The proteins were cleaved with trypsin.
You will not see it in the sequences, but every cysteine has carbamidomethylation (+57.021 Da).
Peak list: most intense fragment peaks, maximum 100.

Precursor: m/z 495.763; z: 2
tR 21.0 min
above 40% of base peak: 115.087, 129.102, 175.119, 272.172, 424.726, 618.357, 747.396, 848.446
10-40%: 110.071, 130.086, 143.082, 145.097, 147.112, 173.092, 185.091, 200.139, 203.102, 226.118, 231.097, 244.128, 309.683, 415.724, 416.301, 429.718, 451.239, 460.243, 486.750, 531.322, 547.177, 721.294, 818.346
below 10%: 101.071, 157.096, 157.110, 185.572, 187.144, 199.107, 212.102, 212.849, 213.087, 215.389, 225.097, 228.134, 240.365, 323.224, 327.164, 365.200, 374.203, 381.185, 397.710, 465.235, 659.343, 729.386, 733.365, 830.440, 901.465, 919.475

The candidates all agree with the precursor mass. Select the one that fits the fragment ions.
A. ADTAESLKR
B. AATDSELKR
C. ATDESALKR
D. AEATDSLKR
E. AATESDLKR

AATESDLKR, listed as E. The b and y ion matches total 4 for A, 10 for B, 5 for C, 6 for D and 13 for E.

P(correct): 0.99
Marked peaks:
618.357 → y5
848.446 → y7
747.396 → y6
424.726 → y7++
175.119 → y1
115.087 → a2
143.082 → b2
486.750 → precursor-H2O++
416.301 → y3
451.239 → y8-H2O++
203.102 → internal TE-CO
173.092 → internal AT
531.322 → y4
244.128 → b3
415.724 → y7-H2O++
231.097 → internal TE
460.243 → y8++
145.097 → internal AT-CO
309.683 → y5++
226.118 → b3-H2O
919.475 → y8
365.200 → y6-H2O++
213.087 → internal TE-H2O
374.203 → y6++
729.386 → y6-H2O
901.465 → y8-H2O
830.440 → y7-H2O
157.110 → y1-H2O